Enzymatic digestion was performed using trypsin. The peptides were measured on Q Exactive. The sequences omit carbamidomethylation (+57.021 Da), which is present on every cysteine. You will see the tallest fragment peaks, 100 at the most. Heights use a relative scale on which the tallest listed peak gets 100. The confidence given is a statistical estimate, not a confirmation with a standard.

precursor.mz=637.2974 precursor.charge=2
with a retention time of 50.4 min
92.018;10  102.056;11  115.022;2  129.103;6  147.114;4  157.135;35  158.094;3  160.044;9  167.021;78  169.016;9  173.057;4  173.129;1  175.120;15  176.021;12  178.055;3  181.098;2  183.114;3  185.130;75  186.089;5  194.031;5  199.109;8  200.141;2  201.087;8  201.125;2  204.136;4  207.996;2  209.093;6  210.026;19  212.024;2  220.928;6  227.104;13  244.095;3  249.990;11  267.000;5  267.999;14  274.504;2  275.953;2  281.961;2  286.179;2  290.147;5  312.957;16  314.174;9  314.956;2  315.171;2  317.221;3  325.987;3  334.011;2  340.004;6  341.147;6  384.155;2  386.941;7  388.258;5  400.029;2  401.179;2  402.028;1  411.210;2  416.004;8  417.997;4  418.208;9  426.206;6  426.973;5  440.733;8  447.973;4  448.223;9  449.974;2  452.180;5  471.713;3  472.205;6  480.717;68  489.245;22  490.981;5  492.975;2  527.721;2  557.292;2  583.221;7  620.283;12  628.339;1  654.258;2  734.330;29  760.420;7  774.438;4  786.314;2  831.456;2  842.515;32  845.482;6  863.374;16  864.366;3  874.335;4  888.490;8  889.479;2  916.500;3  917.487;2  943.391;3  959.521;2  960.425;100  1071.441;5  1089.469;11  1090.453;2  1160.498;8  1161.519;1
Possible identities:
* LAEPENMAQDR, confident
Modifications: none
Chemical formula: C51H84N16O20S
Intensity explained: 53%
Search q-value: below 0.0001
Marked peaks: 175.12 y1; 290.15 y2; 418.21 y3; 489.25 y4; 620.28 y5; 734.33 y6; 863.37 y7; 960.43 y8; 480.72 y8²⁺; 1089.47 y9; 1160.50 y10; 185.13 b2; 314.17 b3; 158.09 y1-NH3; 401.18 y3-NH3; 471.71 y8-H2O²⁺; 472.21 y8-NH3²⁺; 157.14 a2; 286.18 a3; 199.11 int(EP-CO); 201.09 int(AE); 209.09 int(EP-H2O); 227.10 int(EP); 244.10 int(EN); 341.15 int(PEN); 102.06 E immonium